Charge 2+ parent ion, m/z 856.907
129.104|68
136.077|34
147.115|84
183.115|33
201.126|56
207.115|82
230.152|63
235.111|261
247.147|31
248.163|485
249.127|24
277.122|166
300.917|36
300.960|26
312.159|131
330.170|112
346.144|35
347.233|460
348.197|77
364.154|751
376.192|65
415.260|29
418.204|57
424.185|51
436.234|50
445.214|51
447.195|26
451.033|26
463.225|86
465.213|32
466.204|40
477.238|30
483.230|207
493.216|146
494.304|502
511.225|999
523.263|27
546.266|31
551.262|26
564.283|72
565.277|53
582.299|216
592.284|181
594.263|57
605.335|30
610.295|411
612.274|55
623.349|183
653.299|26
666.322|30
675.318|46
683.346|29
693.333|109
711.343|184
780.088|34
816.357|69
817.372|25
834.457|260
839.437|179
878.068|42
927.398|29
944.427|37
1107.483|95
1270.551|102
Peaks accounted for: y1 +K 147.115, y5 653.299, y6 +Y 816.357, y7 +Q 944.427, y8 +Y 1107.483, y9 +Y 1270.551, b2 +IS 201.126, b3 +E 330.170, y1-H2O 129.104, y7-NH3 927.398, b2-H2O 183.115, b3-H2O 312.159, imm(Y) 136.077
Sequence: ISEIYYQYNDNYK - high, 90%
Modifications: none
Formula: C79H109N17O26
Cleavages seen: 8 of 12
Precursor neutral mass: 1711.799 Da
Residues whose order the peaks leave open: I1-S2, N9-Y12

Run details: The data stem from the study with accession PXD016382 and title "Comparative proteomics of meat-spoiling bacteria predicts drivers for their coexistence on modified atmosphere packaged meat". Conditions of this sample: material: bacterial cells; medium: meat simulation medium; time: exponential growth phase. Protease for the digest: trypsin. Tandem mass spectra were obtained on Q Exactive HF-X by means of HCD fragmentation.